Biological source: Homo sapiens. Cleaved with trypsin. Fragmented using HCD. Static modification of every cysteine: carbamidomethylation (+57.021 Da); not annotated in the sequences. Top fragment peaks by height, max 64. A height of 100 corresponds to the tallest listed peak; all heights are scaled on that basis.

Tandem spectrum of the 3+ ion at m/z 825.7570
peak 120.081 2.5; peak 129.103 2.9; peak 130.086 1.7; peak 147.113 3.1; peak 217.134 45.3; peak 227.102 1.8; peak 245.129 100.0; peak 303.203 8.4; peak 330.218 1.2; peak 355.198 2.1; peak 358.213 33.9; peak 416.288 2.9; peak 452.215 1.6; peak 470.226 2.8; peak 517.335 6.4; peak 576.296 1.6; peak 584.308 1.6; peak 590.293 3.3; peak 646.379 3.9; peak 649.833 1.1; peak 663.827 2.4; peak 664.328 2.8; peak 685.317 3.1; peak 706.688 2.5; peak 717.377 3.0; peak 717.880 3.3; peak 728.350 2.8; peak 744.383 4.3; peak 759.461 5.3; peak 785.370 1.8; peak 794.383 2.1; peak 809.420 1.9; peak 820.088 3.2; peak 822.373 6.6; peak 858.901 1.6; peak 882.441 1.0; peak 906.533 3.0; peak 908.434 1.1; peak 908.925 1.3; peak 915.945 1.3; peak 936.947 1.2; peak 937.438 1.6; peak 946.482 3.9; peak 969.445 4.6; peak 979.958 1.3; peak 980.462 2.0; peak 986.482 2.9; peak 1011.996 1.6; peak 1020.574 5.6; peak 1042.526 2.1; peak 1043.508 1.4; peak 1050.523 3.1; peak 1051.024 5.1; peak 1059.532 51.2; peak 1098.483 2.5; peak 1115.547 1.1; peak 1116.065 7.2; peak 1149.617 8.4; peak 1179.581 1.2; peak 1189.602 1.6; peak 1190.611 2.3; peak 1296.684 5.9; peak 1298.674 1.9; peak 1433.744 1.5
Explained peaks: y1 +K = 147.113; y3 +GV = 303.203; y4 +I = 416.288; y5 +T = 517.335; y6 +E = 646.379; y7 +L = 759.461; y8 +F = 906.533; y9 +N = 1020.574; y10 +E = 1149.617; y11 +F = 1296.684; y12 +H = 1433.744; y12^2 = 717.377; y15^2 +DSQ = 882.441; y16^2 +K = 946.482; y18^2 +PE = 1059.532; y18^3 = 706.688; y19^2 +I = 1116.065; y19^3 = 744.383; y20^2 +F = 1189.602; b2 +PF = 245.129; b3 +I = 358.213; b5 +PE = 584.308; b9 = 1042.526; b10 +H = 1179.581; b10^2 = 590.293; b11^2 +F = 663.827; b12^2 +E = 728.350; b13^2 +N = 785.370; b14^2 +F = 858.901; b19^2 = 1115.547; y1-18 = 129.103; y1-17 = 130.086; y18-18^2 = 1050.523; y18-17^2 = 1051.024; b7-18 = 809.420; a2 = 217.134; a3 = 330.218; prec-17^3 = 820.088; int(PE) = 227.102; int(PEK) = 355.198; int(PEKD) = 470.226; int(PEKDSQ) = 685.317; imm(F) = 120.081; b11^2 iso1 = 664.328; y12^2 iso1 = 717.880
Top hit: PFIPEKDSQHFENFLETIGVK (0.99)
Mods: none; Theoretical neutral mass: 2474.2482 Da; Intensity explained: 90%; Bonds covered: 17 of 20; From protein: Cerebral cavernous malformations 2 protein (CCM2, Q9BSQ5); Neutral mass: 2474.249 Da; Residues the ladder does not order: P4-E5, D7-Q9